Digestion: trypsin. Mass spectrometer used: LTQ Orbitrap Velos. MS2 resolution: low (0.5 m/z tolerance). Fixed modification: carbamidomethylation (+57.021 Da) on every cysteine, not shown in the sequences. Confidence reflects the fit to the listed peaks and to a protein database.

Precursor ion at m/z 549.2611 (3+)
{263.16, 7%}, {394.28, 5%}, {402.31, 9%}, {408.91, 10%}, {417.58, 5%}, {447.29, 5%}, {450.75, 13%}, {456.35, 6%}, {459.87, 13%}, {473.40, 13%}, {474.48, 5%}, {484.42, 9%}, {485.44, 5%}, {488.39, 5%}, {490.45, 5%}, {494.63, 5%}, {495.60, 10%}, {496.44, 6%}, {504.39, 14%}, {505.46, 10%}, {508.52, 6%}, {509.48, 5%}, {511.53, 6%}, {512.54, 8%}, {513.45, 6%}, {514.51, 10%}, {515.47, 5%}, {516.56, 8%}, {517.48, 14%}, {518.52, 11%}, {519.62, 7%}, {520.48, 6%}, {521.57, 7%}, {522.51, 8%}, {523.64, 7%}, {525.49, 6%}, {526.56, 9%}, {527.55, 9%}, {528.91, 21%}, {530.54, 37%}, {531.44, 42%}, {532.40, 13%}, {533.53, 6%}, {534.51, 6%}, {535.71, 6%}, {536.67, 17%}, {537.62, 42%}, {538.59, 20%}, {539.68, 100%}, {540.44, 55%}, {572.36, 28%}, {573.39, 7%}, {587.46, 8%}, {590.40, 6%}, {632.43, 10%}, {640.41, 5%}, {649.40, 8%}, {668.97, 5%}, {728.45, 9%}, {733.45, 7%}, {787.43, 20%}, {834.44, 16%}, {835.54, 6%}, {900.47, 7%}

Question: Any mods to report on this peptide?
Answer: No, none to report.

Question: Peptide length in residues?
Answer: It has 14 residues.

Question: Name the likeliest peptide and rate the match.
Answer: VREDSDTDGVVYYK
Confidence: 99%

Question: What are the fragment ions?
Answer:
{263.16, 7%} ?, {394.28, 5%} ?, {402.31, 9%} b(7)++, {408.91, 10%} ?, {417.58, 5%} ?, {447.29, 5%} ?, {450.75, 13%} b(8)-H2O++, {456.35, 6%} ?, {459.87, 13%} b(8)++, {473.40, 13%} ?, {474.48, 5%} ?, {484.42, 9%} ?, {485.44, 5%} ?, {488.39, 5%} b(9)++, {490.45, 5%} ?, {494.63, 5%} ?, {495.60, 10%} ?, {496.44, 6%} ?, {504.39, 14%} ?, {505.46, 10%} ?, {508.52, 6%} ?, {509.48, 5%} ?, {511.53, 6%} ?, {512.54, 8%} ?, {513.45, 6%} ?, {514.51, 10%} ?, {515.47, 5%} ?, {516.56, 8%} ?, {517.48, 14%} ?, {518.52, 11%} ?, {519.62, 7%} ?, {520.48, 6%} ?, {521.57, 7%} ?, {522.51, 8%} ?, {523.64, 7%} ?, {525.49, 6%} ?, {526.56, 9%} ?, {527.55, 9%} ?, {528.91, 21%} b(10)-H2O++, {530.54, 37%} y(9)++, {531.44, 42%} ?, {532.40, 13%} ?, {533.53, 6%} ?, {534.51, 6%} ?, {535.71, 6%} ?, {536.67, 17%} ?, {537.62, 42%} b(10)++, {538.59, 20%} ?, {539.68, 100%} ?, {540.44, 55%} ?, {572.36, 28%} y(4), {573.39, 7%} y(4) 13C, {587.46, 8%} b(11)++ or b(5), {590.40, 6%} ?, {632.43, 10%} ?, {640.41, 5%} ?, {649.40, 8%} ?, {668.97, 5%} b(12)++, {728.45, 9%} y(6), {733.45, 7%} ?, {787.43, 20%} ?, {834.44, 16%} ?, {835.54, 6%} ?, {900.47, 7%} ?

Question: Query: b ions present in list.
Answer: b7, b8, b9, b10 and b12.

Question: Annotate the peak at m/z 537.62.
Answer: The ion b(10)++ accounts for m/z 537.62: the first 10 residues (VREDSDTDGV), charge 2+.